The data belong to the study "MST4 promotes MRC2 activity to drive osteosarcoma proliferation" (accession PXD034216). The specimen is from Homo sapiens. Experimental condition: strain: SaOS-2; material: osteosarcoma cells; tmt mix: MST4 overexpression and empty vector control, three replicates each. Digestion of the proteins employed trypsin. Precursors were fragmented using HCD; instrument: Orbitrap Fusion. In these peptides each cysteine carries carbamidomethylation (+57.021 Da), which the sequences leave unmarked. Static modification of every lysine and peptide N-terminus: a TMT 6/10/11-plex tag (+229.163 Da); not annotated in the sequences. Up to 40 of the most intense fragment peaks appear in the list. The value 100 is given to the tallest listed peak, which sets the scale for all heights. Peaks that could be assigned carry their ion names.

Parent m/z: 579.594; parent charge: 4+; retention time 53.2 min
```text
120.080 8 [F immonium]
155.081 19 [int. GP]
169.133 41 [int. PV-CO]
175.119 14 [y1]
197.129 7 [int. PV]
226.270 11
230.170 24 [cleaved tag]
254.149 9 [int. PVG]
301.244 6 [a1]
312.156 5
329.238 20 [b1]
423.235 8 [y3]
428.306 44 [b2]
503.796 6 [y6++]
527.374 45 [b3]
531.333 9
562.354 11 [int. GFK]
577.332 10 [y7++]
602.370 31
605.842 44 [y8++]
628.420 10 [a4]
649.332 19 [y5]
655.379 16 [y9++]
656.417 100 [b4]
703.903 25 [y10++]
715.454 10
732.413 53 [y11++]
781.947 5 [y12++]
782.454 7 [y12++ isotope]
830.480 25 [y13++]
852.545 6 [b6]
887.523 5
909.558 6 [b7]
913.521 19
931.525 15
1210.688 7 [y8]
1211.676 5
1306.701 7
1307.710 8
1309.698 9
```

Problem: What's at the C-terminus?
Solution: It is arginine (R).

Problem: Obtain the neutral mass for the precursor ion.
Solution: The calculation (m/z − 1.00728) × 4 returns 2314.347 Da.

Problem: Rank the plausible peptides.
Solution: VVVEPVGPVGFKPETFR, almost certain, 99%

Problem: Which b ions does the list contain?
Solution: b1, b2, b3, b4, b6 and b7.

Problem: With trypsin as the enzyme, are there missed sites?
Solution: Zero missed sites.

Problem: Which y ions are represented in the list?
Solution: y1, y3, y5, y6, y7, y8, y9, y10, y11, y12 and y13.

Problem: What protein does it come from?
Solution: Large ribosomal subunit protein mL37 (MRPL37, Q9BZE1), residues 396 to 412.